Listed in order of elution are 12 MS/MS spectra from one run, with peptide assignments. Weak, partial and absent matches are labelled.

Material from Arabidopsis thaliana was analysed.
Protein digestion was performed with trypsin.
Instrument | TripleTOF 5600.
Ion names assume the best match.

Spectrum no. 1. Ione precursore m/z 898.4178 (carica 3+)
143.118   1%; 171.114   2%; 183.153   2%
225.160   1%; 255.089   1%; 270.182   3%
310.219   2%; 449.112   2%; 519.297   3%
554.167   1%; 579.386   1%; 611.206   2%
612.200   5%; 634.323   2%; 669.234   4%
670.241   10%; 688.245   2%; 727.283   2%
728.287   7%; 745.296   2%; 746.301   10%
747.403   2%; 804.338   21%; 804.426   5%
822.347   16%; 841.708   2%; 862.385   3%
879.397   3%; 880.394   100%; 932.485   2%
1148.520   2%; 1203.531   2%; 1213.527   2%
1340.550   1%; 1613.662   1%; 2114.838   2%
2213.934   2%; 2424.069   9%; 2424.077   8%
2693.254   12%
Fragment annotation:
a2: 143.118
b2: 171.114
b3: 270.182
y5: 519.297
b6: 579.386
y6: 634.323
y7: 747.403
y8: 804.426
y9: 932.485
y20-H2O++: 1203.531
y10: 1340.550
y12: 1613.662
y17: 2114.838
y18: 2213.934
y20: 2424.069
prec: 2693.254
ID: GLVPLVGSNNESWC[Glutathione]QGLDGLSSR
Confidence: 40%

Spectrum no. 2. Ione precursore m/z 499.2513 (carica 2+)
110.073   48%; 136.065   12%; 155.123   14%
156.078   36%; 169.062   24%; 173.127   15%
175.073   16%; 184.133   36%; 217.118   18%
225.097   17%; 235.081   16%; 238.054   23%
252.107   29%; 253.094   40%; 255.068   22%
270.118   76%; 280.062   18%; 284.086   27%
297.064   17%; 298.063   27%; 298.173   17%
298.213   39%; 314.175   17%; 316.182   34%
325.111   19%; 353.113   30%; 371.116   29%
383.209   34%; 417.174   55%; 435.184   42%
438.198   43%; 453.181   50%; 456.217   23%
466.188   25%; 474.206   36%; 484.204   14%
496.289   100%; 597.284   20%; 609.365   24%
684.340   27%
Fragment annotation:
immonium H: 110.073
y1: 156.078
b2-H2O: 169.062
y2-H2O: 252.107
y2-NH3: 253.094
y2: 270.118
b3-H2O: 284.086
b4-H2O: 371.116
y3: 383.209
b5-H2O: 484.204
y4: 496.289
b6-H2O: 597.284
y5: 609.365
ID: EGDSILINH
Confidence: 99%

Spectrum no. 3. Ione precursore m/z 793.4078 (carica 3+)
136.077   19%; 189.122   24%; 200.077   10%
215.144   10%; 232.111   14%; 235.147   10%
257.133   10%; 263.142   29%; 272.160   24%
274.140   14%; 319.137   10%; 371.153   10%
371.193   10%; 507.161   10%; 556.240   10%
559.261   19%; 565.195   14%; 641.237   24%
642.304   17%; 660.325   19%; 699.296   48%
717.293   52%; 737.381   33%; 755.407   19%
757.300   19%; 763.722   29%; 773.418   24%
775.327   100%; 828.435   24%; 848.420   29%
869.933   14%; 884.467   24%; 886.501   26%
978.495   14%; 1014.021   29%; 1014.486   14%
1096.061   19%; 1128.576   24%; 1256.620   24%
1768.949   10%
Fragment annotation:
immonium Y: 136.077
y2: 189.122
b3: 272.160
b7-H2O: 642.304
b7: 660.325
b8-H2O: 755.407
b8: 773.418
b9: 886.501
b11: 1128.576
ID: TAVATDTILNQQGQNVIC[Carbamidomethyl]VYVA
Confidence: 90%

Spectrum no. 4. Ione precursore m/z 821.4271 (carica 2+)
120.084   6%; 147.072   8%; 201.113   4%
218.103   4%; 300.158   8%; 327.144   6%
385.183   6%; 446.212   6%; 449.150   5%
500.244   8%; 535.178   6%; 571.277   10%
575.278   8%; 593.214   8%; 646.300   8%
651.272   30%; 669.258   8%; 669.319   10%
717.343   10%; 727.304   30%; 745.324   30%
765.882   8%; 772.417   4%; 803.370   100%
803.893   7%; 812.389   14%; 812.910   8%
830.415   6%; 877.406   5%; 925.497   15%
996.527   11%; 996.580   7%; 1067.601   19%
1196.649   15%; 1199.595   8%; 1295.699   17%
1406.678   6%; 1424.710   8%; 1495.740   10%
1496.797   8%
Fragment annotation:
b6: 571.277
y5: 575.278
y6: 646.300
y7: 717.343
prec-NH3++: 812.910
y8: 830.415
b9: 925.497
b11: 1067.601
b12: 1196.649
b13: 1295.699
b14: 1424.710
ID: GQGSIQQLLAAEVEAQ
Confidence: 99%

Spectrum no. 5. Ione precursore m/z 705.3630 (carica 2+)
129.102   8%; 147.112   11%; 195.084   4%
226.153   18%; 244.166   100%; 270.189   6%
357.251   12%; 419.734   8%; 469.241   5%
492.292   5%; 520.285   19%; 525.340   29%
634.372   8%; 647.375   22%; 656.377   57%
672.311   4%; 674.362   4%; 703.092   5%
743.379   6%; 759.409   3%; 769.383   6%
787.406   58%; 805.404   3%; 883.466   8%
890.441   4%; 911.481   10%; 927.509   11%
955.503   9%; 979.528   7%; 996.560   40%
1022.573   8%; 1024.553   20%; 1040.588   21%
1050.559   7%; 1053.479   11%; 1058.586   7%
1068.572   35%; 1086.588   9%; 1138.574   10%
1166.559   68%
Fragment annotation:
y1-H2O: 129.102
y1: 147.112
y2-H2O: 226.153
y2: 244.166
b2: 270.189
y3: 357.251
a4: 492.292
b4: 520.285
y5: 525.340
prec-H3PO4++: 656.377
b7-H3PO4: 787.406
y8: 890.441
b9-H3PO4: 955.503
b9: 1053.479
b10-H3PO4: 1068.572
b10: 1166.559
ID: RLSYPTS[Phospho]PALPK
Confidence: 80%
Other candidates: RLSYPT[Phospho]SPALPK - 15%
Too few site-determining ions to place the modification firmly.

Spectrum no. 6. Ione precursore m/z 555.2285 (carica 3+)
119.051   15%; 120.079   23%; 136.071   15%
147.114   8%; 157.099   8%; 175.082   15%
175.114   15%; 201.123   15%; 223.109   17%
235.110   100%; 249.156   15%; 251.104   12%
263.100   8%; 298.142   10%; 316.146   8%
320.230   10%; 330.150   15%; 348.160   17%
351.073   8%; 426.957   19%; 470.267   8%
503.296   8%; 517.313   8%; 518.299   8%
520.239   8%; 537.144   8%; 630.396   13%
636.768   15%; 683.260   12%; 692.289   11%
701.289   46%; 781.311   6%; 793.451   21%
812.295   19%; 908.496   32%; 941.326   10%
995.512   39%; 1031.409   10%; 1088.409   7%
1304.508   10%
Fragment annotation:
immonium F: 120.079
y1: 147.114
a2: 235.110
b2: 263.100
y9-H2O++: 692.289
y9++: 701.289
y4: 812.295
y5: 941.326
y8: 1304.508
ID: DFPSYIEC[Glutathione]QEK
Confidence: 85%

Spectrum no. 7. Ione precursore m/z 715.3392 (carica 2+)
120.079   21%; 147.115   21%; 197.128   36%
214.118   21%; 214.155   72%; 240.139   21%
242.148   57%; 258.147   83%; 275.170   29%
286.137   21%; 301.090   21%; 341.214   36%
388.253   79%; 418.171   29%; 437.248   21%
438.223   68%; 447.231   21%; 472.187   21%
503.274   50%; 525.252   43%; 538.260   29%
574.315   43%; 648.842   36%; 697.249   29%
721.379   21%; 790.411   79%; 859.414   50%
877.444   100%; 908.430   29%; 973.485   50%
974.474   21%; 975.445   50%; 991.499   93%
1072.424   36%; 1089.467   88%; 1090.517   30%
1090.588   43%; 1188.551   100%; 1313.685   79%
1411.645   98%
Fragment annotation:
immonium F: 120.079
y1: 147.115
internal VN: 214.118
a2: 214.155
b2: 242.148
y2-NH3: 258.147
y2: 275.170
b3: 341.214
y3: 388.253
b4-H2O: 437.248
b4-NH3: 438.223
y4: 503.274
y5: 574.315
y6: 721.379
y7-H3PO4: 790.411
y8-H3PO4: 877.444
y9-H3PO4: 991.499
y9-NH3: 1072.424
y9: 1089.467
y10: 1188.551
ID: QLVNSS[Phospho]FADLQK
Confidence: 90%
Other candidates: QLVNS[Phospho]SFADLQK - 10%
Too few site-determining ions to place the modification firmly.

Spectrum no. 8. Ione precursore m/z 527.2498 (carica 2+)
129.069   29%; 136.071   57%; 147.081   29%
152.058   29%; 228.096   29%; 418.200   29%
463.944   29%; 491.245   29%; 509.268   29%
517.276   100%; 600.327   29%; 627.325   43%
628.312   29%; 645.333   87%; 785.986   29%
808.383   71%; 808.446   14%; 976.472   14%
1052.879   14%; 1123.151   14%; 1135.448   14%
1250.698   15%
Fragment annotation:
b3-H2O: 228.096
y4: 418.200
y5: 517.276
y6-H2O: 627.325
y6-NH3: 628.312
y6: 645.333
y7: 808.383
ID: SSAYQVEGGR
Confidence: 90%

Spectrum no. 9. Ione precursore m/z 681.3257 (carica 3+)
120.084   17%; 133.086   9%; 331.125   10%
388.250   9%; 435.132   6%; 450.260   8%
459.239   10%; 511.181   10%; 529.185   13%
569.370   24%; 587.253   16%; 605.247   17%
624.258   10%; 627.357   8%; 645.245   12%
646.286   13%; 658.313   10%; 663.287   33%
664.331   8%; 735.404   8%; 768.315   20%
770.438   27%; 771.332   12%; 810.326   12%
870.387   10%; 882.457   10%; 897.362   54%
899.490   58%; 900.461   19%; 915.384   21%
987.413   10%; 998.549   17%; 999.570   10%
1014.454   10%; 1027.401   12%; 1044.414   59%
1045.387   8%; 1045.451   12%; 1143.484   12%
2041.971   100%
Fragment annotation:
internal SNE: 331.125
b5: 569.370
b7: 770.438
y4: 810.326
b8-NH3: 882.457
y5: 897.362
b8: 899.490
b9: 998.549
y6-NH3: 1027.401
y6: 1044.414
y7: 1143.484
prec: 2041.971
ID: KLDVISNEVFSNC[Glutathione]LR
Confidence: 35%

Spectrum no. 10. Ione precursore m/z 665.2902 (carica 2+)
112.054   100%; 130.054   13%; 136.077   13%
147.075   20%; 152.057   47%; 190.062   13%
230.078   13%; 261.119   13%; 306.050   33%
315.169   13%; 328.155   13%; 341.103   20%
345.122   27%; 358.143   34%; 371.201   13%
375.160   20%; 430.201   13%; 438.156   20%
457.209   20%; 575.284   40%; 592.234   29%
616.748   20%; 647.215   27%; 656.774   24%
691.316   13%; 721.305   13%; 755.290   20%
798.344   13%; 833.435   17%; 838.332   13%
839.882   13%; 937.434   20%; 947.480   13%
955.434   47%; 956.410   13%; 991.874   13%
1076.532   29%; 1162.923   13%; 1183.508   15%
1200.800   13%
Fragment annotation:
immonium Y: 136.077
y1: 147.075
y2: 261.119
b4-H2O: 345.122
y3: 375.160
y4-NH3: 457.209
y5: 575.284
b6: 592.234
prec-NH3++: 656.774
y6-NH3: 721.305
b7: 755.290
b8-H2O: 838.332
b9: 955.434
b11: 1183.508
ID: M[Oxidation]GGTTQYTVNNQ
Confidence: 60%

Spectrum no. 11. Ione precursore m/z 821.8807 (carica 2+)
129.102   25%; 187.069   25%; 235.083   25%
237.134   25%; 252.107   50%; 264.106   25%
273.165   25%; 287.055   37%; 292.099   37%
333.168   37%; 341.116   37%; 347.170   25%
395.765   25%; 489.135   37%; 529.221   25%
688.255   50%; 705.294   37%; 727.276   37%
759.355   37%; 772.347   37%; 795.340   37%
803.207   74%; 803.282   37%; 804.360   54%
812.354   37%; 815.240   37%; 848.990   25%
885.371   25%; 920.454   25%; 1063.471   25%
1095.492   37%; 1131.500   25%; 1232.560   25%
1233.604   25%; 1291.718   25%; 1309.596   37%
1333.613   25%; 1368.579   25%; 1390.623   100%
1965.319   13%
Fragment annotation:
y1-H2O: 129.102
b2-NH3: 235.083
b2: 252.107
b3-NH3: 292.099
y3: 333.168
b6: 688.255
prec-H2O++: 812.354
b9: 1095.492
y10: 1232.560
b11: 1309.596
y11: 1333.613
y12: 1390.623
ID: NHGTYDFIFVDADK selected as M+1
Confidence: 90%

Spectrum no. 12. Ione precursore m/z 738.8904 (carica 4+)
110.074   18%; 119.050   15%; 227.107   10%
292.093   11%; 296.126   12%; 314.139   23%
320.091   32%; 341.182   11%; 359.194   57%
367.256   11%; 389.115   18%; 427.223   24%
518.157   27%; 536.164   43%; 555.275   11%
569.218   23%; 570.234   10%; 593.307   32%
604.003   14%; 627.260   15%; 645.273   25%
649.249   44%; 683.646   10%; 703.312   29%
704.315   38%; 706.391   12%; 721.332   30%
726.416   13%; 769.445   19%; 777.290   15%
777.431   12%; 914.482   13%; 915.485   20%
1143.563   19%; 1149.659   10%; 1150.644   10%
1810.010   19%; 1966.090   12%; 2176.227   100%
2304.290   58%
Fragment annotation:
immonium H: 110.074
a3: 292.093
b3: 320.091
y3-H2O: 341.182
y3: 359.194
b4-H2O: 389.115
internal PSEI: 427.223
b5-H2O: 518.157
b5: 536.164
internal PSEIQ: 555.275
y5: 593.307
y17+++: 604.003
b6: 649.249
y6: 706.391
y7: 777.431
y8: 914.482
b10: 1143.563
y17: 1810.010
y18: 1966.090
y20: 2176.227
y21: 2304.290
ID: C[Trioxidation]APSEIQPLRPELSLSVGIHAIPHPDK
Confidence: 40%